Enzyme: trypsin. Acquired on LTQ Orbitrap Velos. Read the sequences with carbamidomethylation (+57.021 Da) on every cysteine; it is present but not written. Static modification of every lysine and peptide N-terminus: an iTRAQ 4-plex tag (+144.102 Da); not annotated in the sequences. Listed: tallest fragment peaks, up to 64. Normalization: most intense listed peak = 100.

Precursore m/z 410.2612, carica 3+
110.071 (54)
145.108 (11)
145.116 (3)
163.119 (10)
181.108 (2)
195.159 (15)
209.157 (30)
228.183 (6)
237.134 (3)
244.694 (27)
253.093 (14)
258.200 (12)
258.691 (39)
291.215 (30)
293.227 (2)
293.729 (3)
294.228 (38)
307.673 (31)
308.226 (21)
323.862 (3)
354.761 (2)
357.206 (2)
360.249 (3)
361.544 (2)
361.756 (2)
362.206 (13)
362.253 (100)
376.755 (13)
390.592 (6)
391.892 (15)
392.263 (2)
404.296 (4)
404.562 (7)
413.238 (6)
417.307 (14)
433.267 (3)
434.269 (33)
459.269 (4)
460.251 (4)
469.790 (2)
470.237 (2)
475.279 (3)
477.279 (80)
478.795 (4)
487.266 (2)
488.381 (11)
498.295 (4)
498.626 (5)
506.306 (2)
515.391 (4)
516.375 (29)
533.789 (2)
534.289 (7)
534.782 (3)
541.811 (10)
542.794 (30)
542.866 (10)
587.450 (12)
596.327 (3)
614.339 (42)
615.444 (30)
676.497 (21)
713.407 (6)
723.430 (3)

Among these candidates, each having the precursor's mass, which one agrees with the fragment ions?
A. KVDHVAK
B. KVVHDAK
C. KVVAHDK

B, peptide KVVHDAK. Totals of matched b and y ions: 10 for A, 16 for B and 12 for C.

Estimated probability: 99%
Marked peaks: 291.215: y1+, 362.253: y2+, 477.279: y3+, 614.339: y4+, 307.673: y4++, 713.407: y5+, 357.206: y5++, 417.307: b1+, 209.157: b1++, 516.375: b2+, 258.691: b2++, 615.444: b3+, 308.226: b3++, 376.755: b4++, 434.269: b5++, 469.790: b6++, 459.269: y3-H2O+, 460.251: y3-NH3+, 596.327: y4-H2O+, 488.381: a2+, 587.450: a3+, 237.134: int. VH, 253.093: int. HD, 110.071: imm. H, 145.108: whole tag